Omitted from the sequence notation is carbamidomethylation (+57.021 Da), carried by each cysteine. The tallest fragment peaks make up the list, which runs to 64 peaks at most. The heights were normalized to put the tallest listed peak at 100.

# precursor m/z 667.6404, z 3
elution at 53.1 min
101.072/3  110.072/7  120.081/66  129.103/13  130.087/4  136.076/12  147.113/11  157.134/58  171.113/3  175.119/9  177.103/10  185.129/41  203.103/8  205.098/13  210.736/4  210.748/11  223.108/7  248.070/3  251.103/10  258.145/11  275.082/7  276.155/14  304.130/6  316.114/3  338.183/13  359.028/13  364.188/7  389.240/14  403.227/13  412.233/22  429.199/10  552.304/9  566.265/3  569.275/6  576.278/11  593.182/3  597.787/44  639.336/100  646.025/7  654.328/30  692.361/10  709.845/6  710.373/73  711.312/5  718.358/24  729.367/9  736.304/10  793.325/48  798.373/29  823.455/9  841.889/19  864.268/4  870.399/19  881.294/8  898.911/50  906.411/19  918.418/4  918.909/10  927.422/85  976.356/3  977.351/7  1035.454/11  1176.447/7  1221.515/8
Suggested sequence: FGGGSCQLGGGRGVSTCSTR (confidence 99%)
Modifications: only the fixed ones | Elemental formula: C78H129N29O29S2 | Theoretical neutral mass: 1999.8952 Da | Intensity explained: 39% | Protein: Keratin, type I cytoskeletal 13 (KRT13, P13646) | Location: 16-35 | Protein's organism: Homo sapiens | Precursor neutral mass: 1999.899 Da | Stretches of unproven order: G10-V14, S15-T19
What each peak is: 927.42 y19^2; 120.08 imm(F); 898.91 y18^2; 597.79 y12^2; 654.33 y13^2; 798.37 y15^2; 718.36 y14^2; 841.89 y16^2; 870.40 y17^2; 205.10 b2; 918.91 y19-NH3^2; 177.10 a2; 175.12 y1; 304.13 y5-NH3^2; 709.85 y14-NH3^2; 569.28 y11^2; 711.31 y6; 918.42 y19-H2O^2; 101.07 imm(Q)

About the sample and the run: The sample analysed here came from Homo sapiens. Experimental condition: material: stimulated saliva; extract: LysC and trypsin digest; method: nano-LC C18 reversed phase, Q Exactive HF, top12 DDA HCD. Which fragmentation method? HCD.